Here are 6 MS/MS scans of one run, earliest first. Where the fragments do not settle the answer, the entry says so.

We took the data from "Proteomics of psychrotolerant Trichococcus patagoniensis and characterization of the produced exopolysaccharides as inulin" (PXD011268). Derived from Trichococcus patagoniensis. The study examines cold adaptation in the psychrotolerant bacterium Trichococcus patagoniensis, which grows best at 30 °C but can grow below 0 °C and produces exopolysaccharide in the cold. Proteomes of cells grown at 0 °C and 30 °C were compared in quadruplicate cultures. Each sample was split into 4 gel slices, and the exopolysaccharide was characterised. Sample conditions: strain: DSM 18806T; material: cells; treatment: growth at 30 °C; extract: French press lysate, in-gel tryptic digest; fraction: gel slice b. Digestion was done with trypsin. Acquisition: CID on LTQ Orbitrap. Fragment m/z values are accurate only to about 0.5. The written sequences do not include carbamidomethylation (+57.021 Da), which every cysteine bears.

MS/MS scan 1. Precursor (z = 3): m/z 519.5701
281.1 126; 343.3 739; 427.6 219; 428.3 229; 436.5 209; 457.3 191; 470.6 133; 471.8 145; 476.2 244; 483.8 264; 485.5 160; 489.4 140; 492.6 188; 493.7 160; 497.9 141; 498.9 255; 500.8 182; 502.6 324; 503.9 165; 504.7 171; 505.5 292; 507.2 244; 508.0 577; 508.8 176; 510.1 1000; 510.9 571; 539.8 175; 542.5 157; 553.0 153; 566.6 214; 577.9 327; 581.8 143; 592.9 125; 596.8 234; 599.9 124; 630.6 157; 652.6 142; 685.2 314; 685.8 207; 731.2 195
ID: (ac)-SQNDQQEPQGQQK
Conf.: 80%
Competing matches: another sequence or form (20%)
Peak assignments:
281.1 126 (unknown); 343.3 739 (y6++); 427.6 219 (unknown); 428.3 229 (unknown); 436.5 209 (unknown); 457.3 191 (unknown); 470.6 133 (unknown); 471.8 145 (y8++); 476.2 244 (unknown); 483.8 264 (unknown); 485.5 160 (b8++); 489.4 140 (unknown); 492.6 188 (unknown); 493.7 160 (unknown); 497.9 141 (unknown); 498.9 255 (unknown); 500.8 182 (unknown); 502.6 324 (unknown); 503.9 165 (unknown); 504.7 171 (unknown); 505.5 292 (unknown); 507.2 244 (unknown); 508.0 577 (unknown); 508.8 176 (unknown); 510.1 1000 (unknown); 510.9 571 (unknown); 539.8 175 (unknown); 542.5 157 (unknown); 553.0 153 (unknown); 566.6 214 (unknown); 577.9 327 (b10++); 581.8 143 (unknown); 592.9 125 (unknown); 596.8 234 (unknown); 599.9 124 (unknown); 630.6 157 (unknown); 652.6 142 (unknown); 685.2 314 (y6); 685.8 207 (unknown); 731.2 195 (unknown)

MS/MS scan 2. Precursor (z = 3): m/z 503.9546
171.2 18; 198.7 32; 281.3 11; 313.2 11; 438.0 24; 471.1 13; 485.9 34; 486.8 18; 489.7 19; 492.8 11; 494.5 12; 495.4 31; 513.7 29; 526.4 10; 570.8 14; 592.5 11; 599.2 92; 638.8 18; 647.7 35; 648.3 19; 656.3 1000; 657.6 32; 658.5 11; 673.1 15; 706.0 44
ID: VVNGNPNVKPSTRK
Conf.: 90%
Formula: C64H112N22O20; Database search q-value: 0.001
Peak assignments:
171.2 18 (unknown); 198.7 32 (unknown); 281.3 11 (unknown); 313.2 11 (unknown); 438.0 24 (y12+++); 471.1 13 (unknown); 485.9 34 (unknown); 486.8 18 (unknown); 489.7 19 (unknown); 492.8 11 (unknown); 494.5 12 (unknown); 495.4 31 (unknown); 513.7 29 (y9++); 526.4 10 (unknown); 570.8 14 (unknown); 592.5 11 (unknown); 599.2 92 (y11++); 638.8 18 (unknown); 647.7 35 (unknown); 648.3 19 (unknown); 656.3 1000 (y12++); 657.6 32 (unknown); 658.5 11 (unknown); 673.1 15 (unknown); 706.0 44 (y13++)

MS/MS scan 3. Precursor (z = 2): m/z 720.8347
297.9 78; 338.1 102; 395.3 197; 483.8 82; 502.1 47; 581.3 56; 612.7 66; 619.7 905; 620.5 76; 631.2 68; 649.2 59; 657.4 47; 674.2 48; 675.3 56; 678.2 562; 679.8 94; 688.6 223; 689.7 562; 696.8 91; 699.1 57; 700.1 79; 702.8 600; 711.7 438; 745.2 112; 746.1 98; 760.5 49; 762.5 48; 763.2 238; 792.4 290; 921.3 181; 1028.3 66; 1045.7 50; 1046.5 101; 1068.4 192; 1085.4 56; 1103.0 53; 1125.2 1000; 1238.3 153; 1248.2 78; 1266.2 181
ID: TTIGM(ox)ENPWGYR
Conf.: 99%
Formula: C63H93N17O20S; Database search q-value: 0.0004
Peak assignments:
297.9 78 (b3-H2O); 338.1 102 (y2); 395.3 197 (y3); 483.8 82 (unknown); 502.1 47 (b5-H2O); 581.3 56 (y4); 612.7 66 (unknown); 619.7 905 (y10++); 620.5 76 (unknown); 631.2 68 (b6-H2O); 649.2 59 (b6); 657.4 47 (unknown); 674.2 48 (unknown); 675.3 56 (unknown); 678.2 562 (y5); 679.8 94 (unknown); 688.6 223 (unknown); 689.7 562 (unknown); 696.8 91 (unknown); 699.1 57 (unknown); 700.1 79 (unknown); 702.8 600 (unknown); 711.7 438 (p-H2O++); 745.2 112 (b7-H2O); 746.1 98 (unknown); 760.5 49 (unknown); 762.5 48 (unknown); 763.2 238 (b7); 792.4 290 (y6); 921.3 181 (y7); 1028.3 66 (b9-H2O); 1045.7 50 (unknown); 1046.5 101 (b9); 1068.4 192 (y8); 1085.4 56 (b10-H2O); 1103.0 53 (unknown); 1125.2 1000 (y9); 1238.3 153 (y10); 1248.2 78 (b11-H2O); 1266.2 181 (b11)

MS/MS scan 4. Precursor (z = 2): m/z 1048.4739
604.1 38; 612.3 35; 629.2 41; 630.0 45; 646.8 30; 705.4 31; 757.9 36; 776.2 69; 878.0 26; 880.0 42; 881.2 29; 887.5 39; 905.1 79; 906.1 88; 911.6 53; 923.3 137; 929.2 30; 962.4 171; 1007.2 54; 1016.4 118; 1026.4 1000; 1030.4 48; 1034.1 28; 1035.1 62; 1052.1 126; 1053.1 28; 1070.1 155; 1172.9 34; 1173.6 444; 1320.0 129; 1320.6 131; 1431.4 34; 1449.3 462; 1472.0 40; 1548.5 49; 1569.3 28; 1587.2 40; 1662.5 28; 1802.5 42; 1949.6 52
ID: TATCNVEFFPM(ox)LCGSAFK
Conf.: 99%
Formula: C92H138N22O28S3; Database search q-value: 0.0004
Peak assignments:
604.1 38 (unknown); 612.3 35 (unknown); 629.2 41 (b6-H2O); 630.0 45 (b6-NH3); 646.8 30 (unknown); 705.4 31 (unknown); 757.9 36 (unknown); 776.2 69 (b7); 878.0 26 (unknown); 880.0 42 (unknown); 881.2 29 (unknown); 887.5 39 (unknown); 905.1 79 (b8-H2O); 906.1 88 (b8-NH3); 911.6 53 (unknown); 923.3 137 (b8); 929.2 30 (y8); 962.4 171 (y16++); 1007.2 54 (unknown); 1016.4 118 (unknown); 1026.4 1000 (y9); 1030.4 48 (unknown); 1034.1 28 (unknown); 1035.1 62 (unknown); 1052.1 126 (b9-H2O); 1053.1 28 (b9-H2O M+1); 1070.1 155 (b9); 1172.9 34 (unknown); 1173.6 444 (y10); 1320.0 129 (unknown); 1320.6 131 (y11); 1431.4 34 (y12-H2O); 1449.3 462 (y12); 1472.0 40 (unknown); 1548.5 49 (y13); 1569.3 28 (b13-H2O); 1587.2 40 (unknown); 1662.5 28 (y14); 1802.5 42 (b16); 1949.6 52 (b17)

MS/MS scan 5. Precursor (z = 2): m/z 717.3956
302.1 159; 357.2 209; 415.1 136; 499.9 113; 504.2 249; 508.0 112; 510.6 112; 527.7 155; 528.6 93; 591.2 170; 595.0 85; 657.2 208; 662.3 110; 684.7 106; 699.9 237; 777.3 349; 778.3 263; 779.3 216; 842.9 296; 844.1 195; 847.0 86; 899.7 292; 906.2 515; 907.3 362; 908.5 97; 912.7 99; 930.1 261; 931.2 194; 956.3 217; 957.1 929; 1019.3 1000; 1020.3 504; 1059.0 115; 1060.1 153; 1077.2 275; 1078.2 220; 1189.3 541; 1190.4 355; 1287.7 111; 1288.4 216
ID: MLGLLEDASFPIK
Conf.: 99%
Formula: C66H108N14O19S; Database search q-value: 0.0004
Peak assignments:
302.1 159 (b3); 357.2 209 (y3); 415.1 136 (b4); 499.9 113 (unknown); 504.2 249 (y4); 508.0 112 (unknown); 510.6 112 (unknown); 527.7 155 (unknown); 528.6 93 (unknown); 591.2 170 (y5); 595.0 85 (unknown); 657.2 208 (b6); 662.3 110 (y6); 684.7 106 (unknown); 699.9 237 (unknown); 777.3 349 (y7); 778.3 263 (unknown); 779.3 216 (unknown); 842.9 296 (unknown); 844.1 195 (unknown); 847.0 86 (unknown); 899.7 292 (unknown); 906.2 515 (y8); 907.3 362 (y8 M+1); 908.5 97 (unknown); 912.7 99 (unknown); 930.1 261 (b9); 931.2 194 (b9 M+1); 956.3 217 (unknown); 957.1 929 (unknown); 1019.3 1000 (y9); 1020.3 504 (y9 M+1); 1059.0 115 (unknown); 1060.1 153 (unknown); 1077.2 275 (b10); 1078.2 220 (b10 M+1); 1189.3 541 (y11); 1190.4 355 (y11 M+1); 1287.7 111 (b12); 1288.4 216 (unknown)

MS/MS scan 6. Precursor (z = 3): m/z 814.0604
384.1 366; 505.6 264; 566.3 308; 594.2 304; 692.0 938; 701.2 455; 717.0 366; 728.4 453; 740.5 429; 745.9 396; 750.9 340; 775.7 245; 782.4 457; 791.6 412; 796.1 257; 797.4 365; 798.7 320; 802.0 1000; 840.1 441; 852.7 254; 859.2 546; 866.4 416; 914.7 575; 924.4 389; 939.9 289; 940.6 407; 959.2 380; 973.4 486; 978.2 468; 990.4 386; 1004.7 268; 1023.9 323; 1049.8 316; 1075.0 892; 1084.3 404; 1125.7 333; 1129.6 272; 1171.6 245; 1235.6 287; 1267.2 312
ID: DASPEEVLVQEINTGTYAFDNK
Conf.: 60%
Competing matches: another sequence or form (40%)
Peak assignments:
384.1 366 (unknown); 505.6 264 (unknown); 566.3 308 (unknown); 594.2 304 (y5); 692.0 938 (unknown); 701.2 455 (unknown); 717.0 366 (unknown); 728.4 453 (b7); 740.5 429 (unknown); 745.9 396 (unknown); 750.9 340 (y13++); 775.7 245 (unknown); 782.4 457 (unknown); 791.6 412 (unknown); 796.1 257 (unknown); 797.4 365 (unknown); 798.7 320 (unknown); 802.0 1000 (unknown); 840.1 441 (unknown); 852.7 254 (unknown); 859.2 546 (unknown); 866.4 416 (unknown); 914.7 575 (unknown); 924.4 389 (b17++); 939.9 289 (unknown); 940.6 407 (b9); 959.2 380 (unknown); 973.4 486 (unknown); 978.2 468 (unknown); 990.4 386 (unknown); 1004.7 268 (unknown); 1023.9 323 (unknown); 1049.8 316 (unknown); 1075.0 892 (unknown); 1084.3 404 (y19++); 1125.7 333 (unknown); 1129.6 272 (unknown); 1171.6 245 (unknown); 1235.6 287 (unknown); 1267.2 312 (unknown)